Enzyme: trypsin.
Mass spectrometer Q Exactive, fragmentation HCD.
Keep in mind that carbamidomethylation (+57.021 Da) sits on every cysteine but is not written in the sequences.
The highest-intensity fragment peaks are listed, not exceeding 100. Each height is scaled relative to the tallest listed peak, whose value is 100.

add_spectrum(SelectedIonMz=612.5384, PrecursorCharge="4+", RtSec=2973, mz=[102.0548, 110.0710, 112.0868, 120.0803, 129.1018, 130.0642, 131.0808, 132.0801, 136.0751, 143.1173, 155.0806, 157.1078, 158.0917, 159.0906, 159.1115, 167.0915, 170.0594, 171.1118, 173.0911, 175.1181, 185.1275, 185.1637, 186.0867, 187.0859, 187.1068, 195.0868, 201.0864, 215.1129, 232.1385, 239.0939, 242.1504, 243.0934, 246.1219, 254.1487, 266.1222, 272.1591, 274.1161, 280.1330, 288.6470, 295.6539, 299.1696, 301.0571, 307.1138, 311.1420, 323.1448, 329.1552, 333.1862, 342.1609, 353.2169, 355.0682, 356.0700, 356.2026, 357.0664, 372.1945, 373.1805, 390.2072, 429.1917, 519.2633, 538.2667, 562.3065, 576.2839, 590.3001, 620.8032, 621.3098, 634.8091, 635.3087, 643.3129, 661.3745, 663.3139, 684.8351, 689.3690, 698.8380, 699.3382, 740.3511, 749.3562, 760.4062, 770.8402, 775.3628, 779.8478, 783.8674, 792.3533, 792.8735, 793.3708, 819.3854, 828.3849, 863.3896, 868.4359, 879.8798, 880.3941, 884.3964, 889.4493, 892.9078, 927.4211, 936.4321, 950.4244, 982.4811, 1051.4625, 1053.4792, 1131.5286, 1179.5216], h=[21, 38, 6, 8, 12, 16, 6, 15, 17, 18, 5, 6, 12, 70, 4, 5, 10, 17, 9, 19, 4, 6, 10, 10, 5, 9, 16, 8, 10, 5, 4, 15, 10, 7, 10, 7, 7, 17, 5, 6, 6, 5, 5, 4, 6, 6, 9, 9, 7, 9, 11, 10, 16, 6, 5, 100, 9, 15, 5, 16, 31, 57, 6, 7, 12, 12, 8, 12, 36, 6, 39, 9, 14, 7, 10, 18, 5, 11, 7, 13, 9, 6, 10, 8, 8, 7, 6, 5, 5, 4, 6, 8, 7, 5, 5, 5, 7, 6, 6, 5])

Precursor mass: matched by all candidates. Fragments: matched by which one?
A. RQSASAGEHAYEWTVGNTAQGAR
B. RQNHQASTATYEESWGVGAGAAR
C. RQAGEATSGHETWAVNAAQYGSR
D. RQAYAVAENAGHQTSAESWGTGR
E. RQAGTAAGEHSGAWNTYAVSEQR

D - RQAYAVAENAGHQTSAESWGTGR.

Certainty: 99%
What each peak is:
ion	m/z
y1	175.1181
y2	232.1385
y3	333.1862
y4	390.2072
y5	576.2839
y5 2+	288.6470
y6	663.3139
y7	792.3533
y8	863.3896
y9	950.4244
y10	1051.4625
y11	1179.5216
y15 2+	779.8478
y17 2+	879.8798
b3	356.2026
b4	519.2633
b5	590.3001
b5 2+	295.6539
b6	689.3690
b7	760.4062
b8	889.4493
b11	1131.5286
b12 2+	634.8091
b13 2+	698.8380
b14 2+	749.3562
b15 2+	792.8735
b16 2+	828.3849
b17 2+	892.9078
b18 2+	936.4321
y1-H2O	157.1078
y1-NH3	158.0917
y2-NH3	215.1129
y4-H2O	372.1945
y4-NH3	373.1805
y5-NH3 2+	280.1330
y15-H2O 2+	770.8402
b14-H2O 2+	740.3511
b15-H2O 2+	783.8674
b16-H2O 2+	819.3854
b17-NH3 2+	884.3964
b18-H2O 2+	927.4211
a5	562.3065
a6	661.3745
int AV-CO	143.1173
int GH-CO	167.0915
int AV	171.1118
int AE-CO	173.0911
int NA	186.0867
int GH	195.0868
int AE	201.0864
int AVA	242.1504
int SW-CO	246.1219
int HQ	266.1222
int SW	274.1161
int GHQ	323.1448
E immonium	102.0548
H immonium	110.0710
R-NH3 immonium	112.0868
Y immonium	136.0751
W immonium	159.0906
b12 2+ isotope	635.3087
b13 2+ isotope	699.3382
b15 2+ isotope	793.3708